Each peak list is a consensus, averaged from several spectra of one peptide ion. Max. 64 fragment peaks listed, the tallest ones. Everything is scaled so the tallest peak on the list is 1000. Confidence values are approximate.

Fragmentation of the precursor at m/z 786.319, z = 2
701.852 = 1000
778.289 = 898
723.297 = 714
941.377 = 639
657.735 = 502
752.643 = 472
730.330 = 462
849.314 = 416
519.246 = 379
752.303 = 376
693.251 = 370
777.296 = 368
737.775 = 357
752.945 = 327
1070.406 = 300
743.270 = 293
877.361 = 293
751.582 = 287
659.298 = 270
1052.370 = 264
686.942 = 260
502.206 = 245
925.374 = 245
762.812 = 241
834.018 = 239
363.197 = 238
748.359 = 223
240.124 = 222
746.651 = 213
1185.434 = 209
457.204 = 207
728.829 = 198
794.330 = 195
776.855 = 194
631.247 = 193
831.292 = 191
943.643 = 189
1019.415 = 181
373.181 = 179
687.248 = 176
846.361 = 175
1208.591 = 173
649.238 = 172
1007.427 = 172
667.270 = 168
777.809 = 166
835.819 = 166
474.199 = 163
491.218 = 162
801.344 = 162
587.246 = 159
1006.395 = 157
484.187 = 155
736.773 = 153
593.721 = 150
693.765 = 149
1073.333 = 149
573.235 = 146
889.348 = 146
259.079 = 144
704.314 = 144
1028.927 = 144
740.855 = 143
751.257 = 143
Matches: {"VSAEDEM(ox)AGM(ox)DQTR": "99%"}
Modified residues: oxidation on M7 and oxidation on M10; Chemical formula: C59H98N18O28S2; Theoretical neutral mass: 1570.6239 Da; Bonds covered: 9 of 13
Fragment ions: 778.289 [b7] | 723.297 [y6] | 941.377 [y8] | 657.735 [y11^2] | 730.330 [y7-CH4SO] | 849.314 [b8] | 519.246 [y4] | 693.251 [y12^2] | 777.296 [precursor-H2O^2] | 1070.406 [y9] | 877.361 [y8-CH4SO] | 659.298 [y6-CH4SO] | 502.206 [b5] | 1185.434 [y10] | 794.330 [y7] | 631.247 [b6] | 831.292 [b8-H2O] | 777.809 [precursor-H2O^2 isotope] | 1006.395 [y9-CH4SO] | 736.773 [y13^2]

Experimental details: The sample is from Zea mays. For these spectra the fragmentation method was CID.